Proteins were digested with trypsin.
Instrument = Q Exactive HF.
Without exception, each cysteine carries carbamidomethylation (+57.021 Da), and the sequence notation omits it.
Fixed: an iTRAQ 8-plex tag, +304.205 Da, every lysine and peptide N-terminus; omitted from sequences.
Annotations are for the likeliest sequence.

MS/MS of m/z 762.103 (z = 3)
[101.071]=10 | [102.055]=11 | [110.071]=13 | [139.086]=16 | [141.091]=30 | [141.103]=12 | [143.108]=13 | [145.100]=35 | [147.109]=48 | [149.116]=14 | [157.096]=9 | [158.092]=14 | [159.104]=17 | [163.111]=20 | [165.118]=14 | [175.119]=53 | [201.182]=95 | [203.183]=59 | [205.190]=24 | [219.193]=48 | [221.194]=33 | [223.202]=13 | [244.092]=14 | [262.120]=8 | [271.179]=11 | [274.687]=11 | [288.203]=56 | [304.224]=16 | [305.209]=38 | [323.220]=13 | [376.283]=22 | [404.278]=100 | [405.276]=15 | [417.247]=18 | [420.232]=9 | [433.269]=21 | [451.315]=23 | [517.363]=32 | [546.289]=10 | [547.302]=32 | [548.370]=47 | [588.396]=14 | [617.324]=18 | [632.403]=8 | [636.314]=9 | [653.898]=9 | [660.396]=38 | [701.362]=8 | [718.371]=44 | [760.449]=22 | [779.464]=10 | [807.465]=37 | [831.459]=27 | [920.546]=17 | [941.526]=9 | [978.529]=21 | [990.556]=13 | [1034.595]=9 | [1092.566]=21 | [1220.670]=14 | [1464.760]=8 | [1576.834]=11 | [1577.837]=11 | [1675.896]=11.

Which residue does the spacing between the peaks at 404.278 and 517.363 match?
With a residue mass of 113.084, leucine or isoleucine (L/I) matches the gap of 113.085.

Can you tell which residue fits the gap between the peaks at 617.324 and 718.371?
The interval measures 101.047 and matches threonine (T), residue mass 101.048.

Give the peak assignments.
{"175.119": "y1", "288.203": "y2", "417.247": "y3", "546.289": "y4", "617.324": "y5", "718.371": "y6", "831.459": "y7", "978.529": "y8", "1092.566": "y9", "404.278": "b1", "517.363": "b2", "588.396": "b3", "760.449": "b5", "653.898": "b7 2+", "158.092": "y1-NH3", "271.179": "y2-NH3", "990.556": "b13-NH3 2+", "376.283": "a1", "244.092": "internal AGD", "102.055": "imm E"}

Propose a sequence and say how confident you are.
VLAGDKNFITAEELR, 99%
Further peaks fit a co-eluting peptide: QNLFLNEDQFNAPK, charge 3, m/z 762.75; its peaks: y1 451.315, y2 548.370, b3 660.396, b4 807.465, b5 920.546, b6 1034.595